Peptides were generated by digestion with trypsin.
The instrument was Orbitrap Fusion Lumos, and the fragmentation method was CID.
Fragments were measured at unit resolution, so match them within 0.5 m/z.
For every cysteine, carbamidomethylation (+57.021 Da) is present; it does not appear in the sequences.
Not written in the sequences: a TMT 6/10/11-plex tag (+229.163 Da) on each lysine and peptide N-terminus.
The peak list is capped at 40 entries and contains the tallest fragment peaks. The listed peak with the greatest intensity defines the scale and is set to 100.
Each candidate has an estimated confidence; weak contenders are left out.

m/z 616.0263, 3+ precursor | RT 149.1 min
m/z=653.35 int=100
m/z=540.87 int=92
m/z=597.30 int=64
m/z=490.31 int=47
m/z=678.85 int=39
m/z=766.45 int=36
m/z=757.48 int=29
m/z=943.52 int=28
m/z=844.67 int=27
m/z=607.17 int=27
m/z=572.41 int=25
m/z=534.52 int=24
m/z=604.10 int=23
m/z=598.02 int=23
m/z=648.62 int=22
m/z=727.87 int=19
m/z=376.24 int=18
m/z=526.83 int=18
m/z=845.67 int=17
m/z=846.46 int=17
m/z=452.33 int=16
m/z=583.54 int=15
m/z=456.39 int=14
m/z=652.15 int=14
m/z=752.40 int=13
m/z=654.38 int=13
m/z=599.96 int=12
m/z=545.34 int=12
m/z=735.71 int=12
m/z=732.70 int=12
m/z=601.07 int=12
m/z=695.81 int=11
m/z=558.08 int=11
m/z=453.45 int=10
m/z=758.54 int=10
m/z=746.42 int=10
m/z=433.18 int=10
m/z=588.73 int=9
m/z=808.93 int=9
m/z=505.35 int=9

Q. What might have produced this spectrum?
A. EVSLVWHLYGGK, probability 0.99

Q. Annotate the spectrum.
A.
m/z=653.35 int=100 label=y4
m/z=540.87 int=92 label=b7(2+)
m/z=597.30 int=64 label=b8(2+)
m/z=490.31 int=47 label=y3
m/z=678.85 int=39 label=b9(2+)
m/z=766.45 int=36 label=y5
m/z=757.48 int=29 label=b5
m/z=943.52 int=28 label=b6
m/z=844.67 int=27 label=?
m/z=607.17 int=27 label=?
m/z=572.41 int=25 label=?
m/z=534.52 int=24 label=?
m/z=604.10 int=23 label=?
m/z=598.02 int=23 label=?
m/z=648.62 int=22 label=?
m/z=727.87 int=19 label=?
m/z=376.24 int=18 label=y1
m/z=526.83 int=18 label=?
m/z=845.67 int=17 label=?
m/z=846.46 int=17 label=?
m/z=452.33 int=16 label=y6(2+)
m/z=583.54 int=15 label=?
m/z=456.39 int=14 label=?
m/z=652.15 int=14 label=?
m/z=752.40 int=13 label=?
m/z=654.38 int=13 label=y4 13C
m/z=599.96 int=12 label=?
m/z=545.34 int=12 label=b3 or y7(2+)
m/z=735.71 int=12 label=?
m/z=732.70 int=12 label=?
m/z=601.07 int=12 label=?
m/z=695.81 int=11 label=?
m/z=558.08 int=11 label=?
m/z=453.45 int=10 label=?
m/z=758.54 int=10 label=b5 13C
m/z=746.42 int=10 label=?
m/z=433.18 int=10 label=y2
m/z=588.73 int=9 label=?
m/z=808.93 int=9 label=?
m/z=505.35 int=9 label=?

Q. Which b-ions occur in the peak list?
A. b5, b6, b7, b8 and b9.

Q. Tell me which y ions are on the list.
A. y1, y2, y3, y4, y5 and y6.